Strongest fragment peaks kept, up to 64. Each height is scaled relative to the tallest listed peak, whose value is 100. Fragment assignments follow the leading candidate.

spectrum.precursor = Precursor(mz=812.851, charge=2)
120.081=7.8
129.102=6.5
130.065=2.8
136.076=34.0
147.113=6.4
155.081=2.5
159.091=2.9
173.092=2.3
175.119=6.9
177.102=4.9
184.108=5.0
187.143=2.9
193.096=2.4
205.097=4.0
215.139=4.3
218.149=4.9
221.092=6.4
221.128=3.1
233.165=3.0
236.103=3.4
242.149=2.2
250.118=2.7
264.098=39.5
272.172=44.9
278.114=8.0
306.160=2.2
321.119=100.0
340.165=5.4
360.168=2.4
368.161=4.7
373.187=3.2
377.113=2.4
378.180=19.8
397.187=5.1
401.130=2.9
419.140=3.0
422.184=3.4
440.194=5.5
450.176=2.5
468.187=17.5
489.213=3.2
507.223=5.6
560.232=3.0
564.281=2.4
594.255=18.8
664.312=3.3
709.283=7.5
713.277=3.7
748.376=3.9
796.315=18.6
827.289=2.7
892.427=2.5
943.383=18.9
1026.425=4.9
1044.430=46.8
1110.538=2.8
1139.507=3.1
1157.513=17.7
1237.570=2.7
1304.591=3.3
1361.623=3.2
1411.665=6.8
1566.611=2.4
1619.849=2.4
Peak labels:
- imm F, 120.081
- y1-H2O, 129.102
- imm Y, 136.076
- y1, 147.113
- int(GF-CO), 177.102
- int(IT-CO), 187.143
- int(YG-CO), 193.096
- int(GF), 205.097
- int(IT), 215.139
- y2, 218.149
- int(YG), 221.092
- a2, 236.103
- b2, 264.098
- b3, 321.119
- y3-H2O, 360.168
- int(YGF), 368.161
- int(SEC[Carbamidomethyl]), 377.113
- y3, 378.180
- int(SDSE), 419.140
- a4, 440.194
- b4-H2O, 450.176
- b4, 468.187
- y4-H2O, 489.213
- y4, 507.223
- y5, 594.255
- b6-H2O, 664.312
- y6, 709.283
- y7, 796.315
- y8, 943.383
- y9-H2O, 1026.425
- y9, 1044.430
- y10-H2O, 1139.507
- y10, 1157.513
- y11, 1304.591
Plausible peptides:
1. [Carbamyl]-GYGFITFSDSEC[Carbamidomethyl]AK - 0.99
Mods: carbamylation on the N-terminus and carbamidomethylation on C12
Calculated monoisotopic mass: 1623.6875 Da
Share of listed intensity explained: 75%
Source protein: RNA-binding protein 39 (RBM39, Q14498)
Protein's organism: Homo sapiens
Observed mass: 1623.687 Da
Order taken from the database: G1-Y2

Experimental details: Species: Homo sapiens. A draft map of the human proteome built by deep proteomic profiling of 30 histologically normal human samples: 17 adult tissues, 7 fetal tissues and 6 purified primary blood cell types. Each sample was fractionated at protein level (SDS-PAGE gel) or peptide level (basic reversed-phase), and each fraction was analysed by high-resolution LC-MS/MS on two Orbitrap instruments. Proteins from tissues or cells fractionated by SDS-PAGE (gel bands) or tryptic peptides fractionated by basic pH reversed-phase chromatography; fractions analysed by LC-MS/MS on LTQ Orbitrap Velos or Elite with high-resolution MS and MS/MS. The peptides come from proteins digested with trypsin. Fragment ions were generated by HCD.